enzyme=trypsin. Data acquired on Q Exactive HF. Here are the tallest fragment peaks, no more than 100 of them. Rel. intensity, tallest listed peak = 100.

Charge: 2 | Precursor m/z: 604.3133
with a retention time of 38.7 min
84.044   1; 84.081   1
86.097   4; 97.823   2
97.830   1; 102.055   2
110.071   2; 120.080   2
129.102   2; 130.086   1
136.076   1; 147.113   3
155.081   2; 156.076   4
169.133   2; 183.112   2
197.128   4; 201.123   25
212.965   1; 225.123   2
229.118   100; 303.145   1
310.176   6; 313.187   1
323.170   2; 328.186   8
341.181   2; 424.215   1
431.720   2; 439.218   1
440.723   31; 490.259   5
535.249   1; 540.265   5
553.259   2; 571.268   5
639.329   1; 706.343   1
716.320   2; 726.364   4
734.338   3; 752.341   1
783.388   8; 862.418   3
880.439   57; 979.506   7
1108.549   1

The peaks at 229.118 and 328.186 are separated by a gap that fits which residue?
Gap: 99.068 | Match: valine (V) | Residue mass: 99.068

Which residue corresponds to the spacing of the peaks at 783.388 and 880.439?
The separation is 97.051, consistent with proline (P) at residue mass 97.053.

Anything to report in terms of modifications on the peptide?
No modification to report.

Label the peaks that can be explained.
b2 229.118
y8 880.439
y8^2 440.723
a2 201.123
y7 783.388
b3 328.186
y9 979.506
y2 310.176
y4 540.265
internal PGSVTE 571.268
y9^2 490.259
internal VP 197.128
y6 726.364
y1 147.113
y1-H2O 129.102
internal VPGS 341.181
internal PG 155.081
y8-H2O^2 431.720
internal VP-CO 169.133
immonium E 102.055
y10 1108.549
immonium K-NH3 84.081
y1-NH3 130.086
immonium E-H2O 84.044
immonium Y 136.076
y5 639.329
y3 439.218

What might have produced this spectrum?
1. VEVPGSVTEYK (0.99)

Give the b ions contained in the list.
b2 and b3.

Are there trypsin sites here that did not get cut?
Count: 0.

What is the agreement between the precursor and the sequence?
The calculated value is m/z 604.3139, and the resulting error is -1.0 ppm.

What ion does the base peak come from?
m/z 229.118 = b2; the first 2 residues (VE), charge 1+.